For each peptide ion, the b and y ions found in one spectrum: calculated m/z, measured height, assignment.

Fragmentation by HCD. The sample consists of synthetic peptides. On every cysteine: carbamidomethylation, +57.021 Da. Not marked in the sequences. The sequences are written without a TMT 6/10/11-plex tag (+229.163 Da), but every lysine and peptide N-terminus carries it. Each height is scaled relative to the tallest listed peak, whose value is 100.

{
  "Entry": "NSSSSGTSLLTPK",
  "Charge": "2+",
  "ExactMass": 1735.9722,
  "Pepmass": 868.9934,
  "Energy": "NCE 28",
  "data": [[344.213,10,"b1"],[376.276,6,"y1"],[431.245,7,"b2"],[473.328,100,"y2"],[518.277,6,"b3"],[574.376,29,"y3"],[605.309,5,"b4"],[687.460,11,"y4"],[692.341,6,"b5"],[749.363,3,"b6"],[800.544,4,"y5"],[850.410,8,"b7"],[887.576,5,"y6"],[937.442,8,"b8"],[988.624,2,"y7"],[1045.646,4,"y8"],[1050.526,10,"b9"],[1132.677,3,"y9"],[1163.611,22,"b10"],[1219.710,3,"y10"],[1264.658,34,"b11"],[1306.742,3,"y11"],[1393.774,3,"y12"]]
}

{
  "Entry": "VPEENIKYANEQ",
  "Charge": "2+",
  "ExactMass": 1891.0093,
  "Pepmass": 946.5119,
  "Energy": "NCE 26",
  "data": [[329.239,85,"b1"],[390.162,1,"y3"],[426.291,1,"b2"],[555.334,5,"b3"],[624.262,1,"y5"],[634.884,10,"b7++"],[684.377,5,"b4"],[716.416,13,"b8++"],[751.935,18,"b9++"],[782.396,27,"y11++"],[798.419,4,"b5"],[808.956,15,"b10++"],[873.477,40,"b11++"],[911.504,5,"b6"],[981.520,11,"y6"],[1094.604,3,"y7"],[1208.647,7,"y8"],[1268.761,2,"b7"],[1337.690,6,"y9"],[1431.825,1,"b8"],[1466.732,2,"y10"],[1563.785,100,"y11"]]
}

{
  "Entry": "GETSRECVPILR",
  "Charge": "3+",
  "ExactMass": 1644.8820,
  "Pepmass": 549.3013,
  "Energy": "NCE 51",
  "data": [[175.119,100,"y1"],[249.674,2,"y4++"],[287.192,15,"b1"],[288.203,14,"y2"],[380.711,13,"b5++"],[401.287,8,"y3"],[416.234,36,"b2"],[445.232,15,"b6++"],[498.340,43,"y4"],[517.282,23,"b3"],[525.248,34,"b7++"],[574.782,3,"b8++"],[597.408,8,"y5"],[604.314,16,"b4"],[623.308,3,"b9++"],[757.439,9,"y6"],[886.482,9,"y7"],[889.458,2,"b6"],[1049.488,2,"b7"]]
}

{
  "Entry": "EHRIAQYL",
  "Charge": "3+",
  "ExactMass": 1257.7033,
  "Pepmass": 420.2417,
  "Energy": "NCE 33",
  "data": [[132.102,16,"y1"],[295.165,5,"y2"],[326.690,9,"b3++"],[359.213,4,"b1"],[383.232,5,"b4++"],[418.751,26,"b5++"],[482.780,100,"b6++"],[564.312,13,"b7++"],[836.494,2,"b5"],[964.553,4,"b6"]]
}

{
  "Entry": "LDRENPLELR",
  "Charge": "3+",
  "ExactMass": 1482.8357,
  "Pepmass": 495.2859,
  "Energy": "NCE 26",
  "data": [[175.119,5,"y1"],[288.203,41,"y2"],[307.695,2,"b3++"],[314.195,5,"y5++"],[372.216,3,"b4++"],[417.246,2,"y3"],[429.238,6,"b5++"],[458.281,5,"b2"],[513.788,7,"y8++"],[530.330,1,"y4"],[534.306,7,"b7++"],[598.827,100,"b8++"],[627.382,5,"y5"],[655.369,10,"b9++"]]
}

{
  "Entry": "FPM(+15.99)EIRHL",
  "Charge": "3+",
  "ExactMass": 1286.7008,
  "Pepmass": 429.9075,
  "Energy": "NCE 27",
  "data": [[132.102,28,"y1"],[269.161,10,"y2"],[269.677,24,"y4++"],[334.198,4,"y5++"],[377.239,100,"b1"],[425.262,34,"y3"],[456.242,12,"y7++"],[510.281,43,"b6++"],[538.346,42,"y4"],[578.810,71,"b7++"],[621.327,11,"b3"],[667.389,42,"y5"],[750.369,12,"b4"],[814.424,6,"y6"]]
}

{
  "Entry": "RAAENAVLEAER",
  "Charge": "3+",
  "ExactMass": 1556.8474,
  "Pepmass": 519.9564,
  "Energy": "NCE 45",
  "data": [[175.119,100,"y1"],[193.639,19,"b1++"],[229.158,4,"b2++"],[264.676,6,"b3++"],[304.162,4,"y2"],[329.198,45,"b4++"],[375.199,57,"y3"],[386.219,87,"b5++"],[386.271,6,"b1"],[421.738,80,"b6++"],[471.272,55,"b7++"],[504.241,51,"y4"],[527.814,19,"b8++"],[592.335,10,"b9++"],[617.325,86,"y5"],[657.388,13,"b4"],[692.375,3,"b11++"],[716.394,25,"y6"],[771.431,33,"b5"],[787.431,13,"y7"],[842.468,29,"b6"],[901.474,8,"y8"],[941.537,13,"b7"],[1101.553,3,"y10"],[1172.591,5,"y11"]]
}

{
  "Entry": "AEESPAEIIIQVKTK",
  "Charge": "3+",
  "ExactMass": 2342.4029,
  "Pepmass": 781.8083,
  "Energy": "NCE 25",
  "data": [[301.207,8,"b1"],[376.276,100,"y1"],[430.250,7,"b2"],[477.323,11,"y2"],[531.358,17,"y5++"],[559.292,11,"b3"],[587.900,14,"y6++"],[646.325,13,"b4"],[700.984,8,"y8++"],[834.581,14,"y3"],[849.550,13,"y11++"],[893.066,22,"y12++"],[933.650,14,"y4"],[934.051,29,"b13++"],[943.457,22,"b7"],[957.587,13,"y13++"],[984.575,60,"b14++"],[1056.541,16,"b8"],[1061.708,18,"y5"],[1169.625,7,"b9"],[1174.792,9,"y6"]]
}

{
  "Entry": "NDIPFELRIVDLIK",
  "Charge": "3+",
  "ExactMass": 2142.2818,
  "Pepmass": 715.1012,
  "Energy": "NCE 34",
  "data": [[376.276,20,"y1"],[459.240,60,"b2"],[572.324,20,"b3"],[599.908,100,"y8++"],[602.444,60,"y3"],[771.430,80,"b11++"],[843.032,20,"y12++"]]
}

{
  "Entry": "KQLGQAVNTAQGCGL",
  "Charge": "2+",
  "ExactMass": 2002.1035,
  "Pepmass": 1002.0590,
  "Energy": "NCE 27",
  "data": [[349.154,11,"y3"],[406.175,7,"y4"],[534.234,21,"y5"],[587.428,9,"b1"],[592.382,15,"b7++"],[605.271,10,"y6"],[649.403,15,"b8++"],[699.927,28,"b9++"],[706.319,7,"y7"],[715.487,7,"b2"],[735.446,36,"b10++"],[799.475,100,"b11++"],[820.362,11,"y8"],[827.986,32,"b12++"],[885.592,3,"b4"],[908.001,45,"b13++"],[919.430,3,"y9"],[936.512,26,"b14++"],[990.467,2,"y10"],[1013.651,13,"b5"],[1084.688,14,"b6"],[1175.547,2,"y12"],[1183.756,24,"b7"],[1297.799,10,"b8"],[1398.847,7,"b9"],[1469.884,10,"b10"],[1597.943,3,"b11"],[1654.964,2,"b12"]]
}

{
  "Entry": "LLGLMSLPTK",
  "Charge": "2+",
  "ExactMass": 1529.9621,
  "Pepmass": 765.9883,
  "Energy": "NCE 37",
  "data": [[343.254,47,"b1"],[376.276,21,"y1"],[456.338,27,"b2"],[477.323,4,"y2"],[513.360,27,"b3"],[574.376,100,"y3"],[626.444,29,"b4"],[687.460,15,"y4"],[774.492,23,"y5"],[844.516,35,"b6"],[905.533,19,"y6"],[957.600,20,"b7"],[1018.617,5,"y7"],[1075.638,19,"y8"],[1155.701,1,"b9"],[1188.722,15,"y9"]]
}

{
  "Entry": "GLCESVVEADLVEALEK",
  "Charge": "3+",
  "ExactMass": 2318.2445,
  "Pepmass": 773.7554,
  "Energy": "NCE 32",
  "data": [[309.705,2,"y3++"],[376.276,66,"y1"],[400.276,5,"b2"],[505.318,100,"y2"],[560.306,3,"b3"],[618.402,68,"y3"],[689.440,58,"y4"],[776.381,15,"b5"],[818.482,77,"y5"],[875.449,87,"b6"],[917.551,30,"y6"],[974.518,57,"b7"],[1030.635,4,"y7"],[1103.560,15,"b8"],[1145.661,5,"y8"],[1174.598,8,"b9"],[1216.699,3,"y9"],[1289.625,48,"b10"],[1345.741,2,"y10"],[1402.708,13,"b11"],[1501.777,3,"b12"]]
}

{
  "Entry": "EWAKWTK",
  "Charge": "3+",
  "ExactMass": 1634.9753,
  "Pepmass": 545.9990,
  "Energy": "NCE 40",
  "data": [[359.213,100,"b1"],[376.276,68,"y1"],[477.323,70,"y2"],[487.297,32,"b4++"],[510.834,22,"y4++"],[545.292,46,"b2"],[580.337,14,"b5++"],[616.329,41,"b3"],[630.861,14,"b6++"],[639.392,57,"y6++"],[663.403,76,"y3"],[973.587,8,"b4"],[1020.661,8,"y4"],[1091.698,3,"y5"],[1159.666,3,"b5"]]
}